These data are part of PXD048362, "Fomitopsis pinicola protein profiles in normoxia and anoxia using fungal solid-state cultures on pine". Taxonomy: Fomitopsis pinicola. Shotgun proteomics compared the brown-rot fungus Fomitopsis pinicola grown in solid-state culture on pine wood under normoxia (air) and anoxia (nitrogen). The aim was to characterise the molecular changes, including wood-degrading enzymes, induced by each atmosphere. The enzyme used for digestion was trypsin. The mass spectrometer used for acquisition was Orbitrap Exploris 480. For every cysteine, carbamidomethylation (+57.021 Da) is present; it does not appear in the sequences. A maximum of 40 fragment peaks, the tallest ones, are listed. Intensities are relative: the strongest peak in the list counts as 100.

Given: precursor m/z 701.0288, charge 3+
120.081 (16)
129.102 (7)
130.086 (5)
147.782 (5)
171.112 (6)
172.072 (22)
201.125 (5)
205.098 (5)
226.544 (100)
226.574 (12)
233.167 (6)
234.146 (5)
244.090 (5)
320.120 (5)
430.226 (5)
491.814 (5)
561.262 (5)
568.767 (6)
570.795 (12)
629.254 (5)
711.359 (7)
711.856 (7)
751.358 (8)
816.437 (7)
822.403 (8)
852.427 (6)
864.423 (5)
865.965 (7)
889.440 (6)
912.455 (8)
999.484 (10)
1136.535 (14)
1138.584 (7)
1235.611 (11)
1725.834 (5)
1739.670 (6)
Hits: {"GNLNAPISVVHSAVIYCMR": "90%"}
PTMs: only the fixed ones
Formula: C91H149N27O26S2
Precursor error: +1.8 ppm
Matched intensity: 28%
Backbone bonds with an ion: 8 of 18
Precursor neutral mass: 2100.065 Da
Fragment matches:
b2	172.072
y9	1136.535
y10	1235.611
y8	999.484
y7	912.455
y12^2+ iso1	711.856
y14^2+	816.437
y12^2+	711.359
b17-18^2+	889.440
y9^2+	568.767
y4	629.254